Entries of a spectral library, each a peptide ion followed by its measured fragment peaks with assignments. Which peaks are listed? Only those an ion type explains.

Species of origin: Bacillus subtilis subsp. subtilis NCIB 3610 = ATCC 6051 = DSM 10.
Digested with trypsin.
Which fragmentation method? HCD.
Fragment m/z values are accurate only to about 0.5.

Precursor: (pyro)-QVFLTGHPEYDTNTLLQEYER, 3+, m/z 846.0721
358.07 10% b3
467.12 12% y3
596.22 8% y4
636.19 17% b11++
724.27 17% y5
725.17 8% y5 isotope
837.31 30% y6
838.32 15% y6 isotope
950.49 8% y7
951.47 6% y7 isotope
1051.55 100% y8
Probability: 99%

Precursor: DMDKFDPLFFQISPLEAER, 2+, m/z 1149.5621
219.11 15% a2
247.02 15% b2
304.26 10% y2
362.13 16% b3
375.07 29% y3
472.91 10% b4-NH3
490.17 27% b4
491.12 12% b4 isotope
504.17 10% y4
619.29 35% b5-H2O
637.08 57% b5
638.08 25% b5 isotope
714.21 45% y6
715.32 15% y6 isotope
752.18 100% b6
753.21 55% b6 isotope
801.47 59% y7
802.53 15% y7 isotope
914.35 17% y8
1042.51 29% y9
1092.40 14% b9-NH3 or y18++
1109.55 16% b9
1110.37 11% b9 isotope
1189.46 41% y10
Probability: 99%

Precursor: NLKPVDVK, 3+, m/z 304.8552
228.11 19% b2 or y2-H2O
246.17 100% y2
279.20 20% y5++
343.23 20% y6++ or y3-H2O
361.22 51% y3
362.09 8% y3 isotope
460.22 11% y4
557.28 35% y5
558.26 9% y5 isotope
Probability: 98%